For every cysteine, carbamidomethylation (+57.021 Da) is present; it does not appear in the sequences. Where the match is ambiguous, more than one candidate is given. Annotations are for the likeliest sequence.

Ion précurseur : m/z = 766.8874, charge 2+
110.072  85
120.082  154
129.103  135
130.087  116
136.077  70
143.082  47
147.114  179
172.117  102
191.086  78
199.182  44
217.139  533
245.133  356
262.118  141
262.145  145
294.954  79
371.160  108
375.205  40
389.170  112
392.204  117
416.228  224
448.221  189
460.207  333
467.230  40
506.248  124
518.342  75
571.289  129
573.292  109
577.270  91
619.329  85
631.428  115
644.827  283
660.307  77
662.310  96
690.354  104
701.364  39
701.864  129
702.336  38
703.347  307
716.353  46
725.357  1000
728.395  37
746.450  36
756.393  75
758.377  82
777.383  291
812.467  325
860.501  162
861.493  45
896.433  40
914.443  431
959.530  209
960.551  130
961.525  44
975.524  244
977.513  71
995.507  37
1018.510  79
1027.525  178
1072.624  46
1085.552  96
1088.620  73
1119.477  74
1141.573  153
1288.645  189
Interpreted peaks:
| m/z | ion |
|---|---|
| 147.114 | y1 |
| 262.145 | y2 |
| 448.221 | y3 |
| 577.270 | y4 |
| 690.354 | y5 |
| 777.383 | y6 |
| 914.443 | y7 |
| 1027.525 | y8 |
| 1141.573 | y9 |
| 571.289 | y9^2+ |
| 1288.645 | y10 |
| 644.827 | y10^2+ |
| 701.364 | y11^2+ |
| 245.133 | b2 |
| 392.204 | b3 |
| 506.248 | b4 |
| 619.329 | b5 |
| 756.393 | b6 |
| 1085.552 | b9 |
| 129.103 | y1-H2O |
| 130.087 | y1-NH3 |
| 896.433 | y7-H2O |
| 217.139 | a2 |
| 728.395 | a6 |
| 758.377 | prec-NH3^2+ |
| 262.118 | internal FN |
| 375.205 | internal LFN |
| 467.230 | internal HSLE |
| 110.072 | imm H |
| 120.082 | imm F |
Top hit: MLFNIHSLEWDK (0.99)
Modifications: none | Calculated mass: 1531.7493 Da | Precursor mass error: +7.1 ppm | Explained intensity: 49% | Measured neutral mass: 1531.760 Da

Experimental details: Biological source: Homo sapiens. Precursors were fragmented using HCD.